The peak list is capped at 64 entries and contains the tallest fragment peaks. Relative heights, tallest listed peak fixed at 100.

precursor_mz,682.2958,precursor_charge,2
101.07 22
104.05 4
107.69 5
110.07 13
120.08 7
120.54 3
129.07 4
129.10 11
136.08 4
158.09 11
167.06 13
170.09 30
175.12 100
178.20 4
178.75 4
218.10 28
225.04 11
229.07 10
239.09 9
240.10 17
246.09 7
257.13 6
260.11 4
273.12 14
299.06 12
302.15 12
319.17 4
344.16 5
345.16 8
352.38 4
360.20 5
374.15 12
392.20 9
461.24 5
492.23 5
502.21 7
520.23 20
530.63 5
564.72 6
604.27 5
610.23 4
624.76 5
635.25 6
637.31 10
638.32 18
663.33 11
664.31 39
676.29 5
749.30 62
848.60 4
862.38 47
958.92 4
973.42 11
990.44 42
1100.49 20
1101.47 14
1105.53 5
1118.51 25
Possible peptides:
1) NMQQINDC[Carbamidomethyl]GQR (confidence 99%)
Mods: carbamidomethylation on C8 | Formula: C51H86N20O20S2 | Explained intensity: 58% | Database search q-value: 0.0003 | Residues the ladder does not order: N1-M2, G9-Q10
Marked peaks:
- y1, 175.12
- y3, 360.20
- y4, 520.23
- y5, 635.25
- y6, 749.30
- y7, 862.38
- y8, 990.44
- y9, 1118.51
- b2, 246.09
- b3, 374.15
- b4, 502.21
- y1-NH3, 158.09
- y8-NH3, 973.42
- y9-H2O, 1100.49
- y9-NH3, 1101.47
- b2-NH3, 229.07
- a2, 218.10
- int. QQ, 257.13
- imm(Q), 101.07
- imm(M), 104.05

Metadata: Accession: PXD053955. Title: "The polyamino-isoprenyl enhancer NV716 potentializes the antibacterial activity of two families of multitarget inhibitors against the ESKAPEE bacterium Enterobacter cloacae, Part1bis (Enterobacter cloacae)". Species of origin: Enterobacter cloacae. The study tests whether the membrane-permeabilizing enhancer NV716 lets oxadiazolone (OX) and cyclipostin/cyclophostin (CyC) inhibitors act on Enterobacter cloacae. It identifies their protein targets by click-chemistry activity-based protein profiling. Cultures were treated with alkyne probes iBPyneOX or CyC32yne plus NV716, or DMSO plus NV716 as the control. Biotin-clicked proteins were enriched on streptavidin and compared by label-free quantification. Conditions of this sample: strain: ATCC 23355; material: cell lysate; extract: streptavidin enrichment of click-labelled proteins. Proteolysis: trypsin. Data were collected on Q Exactive Plus. Fragments with a clear isotope pattern were recalculated as singly charged ions.